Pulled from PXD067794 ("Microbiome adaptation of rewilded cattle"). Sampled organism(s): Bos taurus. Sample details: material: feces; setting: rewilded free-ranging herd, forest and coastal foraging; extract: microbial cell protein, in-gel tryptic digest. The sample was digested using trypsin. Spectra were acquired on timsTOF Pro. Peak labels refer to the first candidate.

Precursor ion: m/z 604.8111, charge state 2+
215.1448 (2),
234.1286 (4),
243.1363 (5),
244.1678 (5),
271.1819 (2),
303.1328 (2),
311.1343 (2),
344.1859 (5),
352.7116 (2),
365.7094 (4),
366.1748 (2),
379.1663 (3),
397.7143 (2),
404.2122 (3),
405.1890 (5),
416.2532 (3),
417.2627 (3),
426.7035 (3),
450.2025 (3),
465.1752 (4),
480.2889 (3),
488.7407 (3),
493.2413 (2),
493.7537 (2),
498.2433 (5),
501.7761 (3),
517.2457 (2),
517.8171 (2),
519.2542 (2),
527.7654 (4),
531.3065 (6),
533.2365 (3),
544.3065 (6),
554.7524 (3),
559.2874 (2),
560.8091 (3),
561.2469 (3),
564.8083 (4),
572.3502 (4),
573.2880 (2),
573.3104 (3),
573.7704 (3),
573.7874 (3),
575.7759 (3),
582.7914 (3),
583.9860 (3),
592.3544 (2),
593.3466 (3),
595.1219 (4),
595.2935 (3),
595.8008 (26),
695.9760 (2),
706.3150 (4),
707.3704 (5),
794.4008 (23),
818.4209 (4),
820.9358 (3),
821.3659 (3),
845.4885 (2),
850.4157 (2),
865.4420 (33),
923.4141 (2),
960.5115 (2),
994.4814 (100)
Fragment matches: 244.17 -> y2 +PK, 416.25 -> y4 +TA, 544.31 -> y5 +Q, 707.37 -> y6 +Y, 794.40 -> y7 +S, 865.44 -> y8 +A, 994.48 -> y9 +E, 344.19 -> b3 +TIE, 488.74 -> y9-H2O^2, 595.80 -> precursor-H2O^2
Possible sequences:
#1 TIEASYQTAPK (prob. 99%)
PTMs: none | Chemical formula: C53H85N13O19 | Explained intensity: 56% | Backbone bonds with an ion: 7 of 10 | Order taken from the database: T1-I2, T8-A9, P10-K11